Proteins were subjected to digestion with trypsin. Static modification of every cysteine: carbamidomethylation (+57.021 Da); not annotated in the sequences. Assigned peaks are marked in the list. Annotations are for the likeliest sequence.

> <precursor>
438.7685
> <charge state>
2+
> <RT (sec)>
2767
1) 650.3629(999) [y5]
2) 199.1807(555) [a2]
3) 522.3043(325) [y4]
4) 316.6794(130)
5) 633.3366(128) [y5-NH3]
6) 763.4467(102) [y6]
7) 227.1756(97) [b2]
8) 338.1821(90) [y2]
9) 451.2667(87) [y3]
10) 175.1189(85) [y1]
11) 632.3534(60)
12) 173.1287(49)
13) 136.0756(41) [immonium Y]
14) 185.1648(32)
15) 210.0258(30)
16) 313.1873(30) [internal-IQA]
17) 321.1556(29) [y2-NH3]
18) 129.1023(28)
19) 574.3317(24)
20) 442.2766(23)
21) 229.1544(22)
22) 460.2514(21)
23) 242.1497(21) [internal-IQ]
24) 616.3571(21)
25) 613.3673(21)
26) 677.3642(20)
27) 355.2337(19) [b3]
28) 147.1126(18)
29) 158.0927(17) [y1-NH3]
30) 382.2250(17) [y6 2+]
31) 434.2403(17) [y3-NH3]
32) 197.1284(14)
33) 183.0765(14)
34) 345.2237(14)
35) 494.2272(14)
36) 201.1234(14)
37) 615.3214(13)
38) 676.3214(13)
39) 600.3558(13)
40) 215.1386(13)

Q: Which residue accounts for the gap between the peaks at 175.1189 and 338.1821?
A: The gap is 163.0632, which matches tyrosine (Y), residue mass 163.0633.

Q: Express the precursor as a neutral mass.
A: Using (m/z − 1.00728) × 2, the mass is 875.522 Da.

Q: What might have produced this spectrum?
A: LIQALYR, probability 0.99

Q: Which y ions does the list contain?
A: y1, y2, y3, y4, y5 and y6.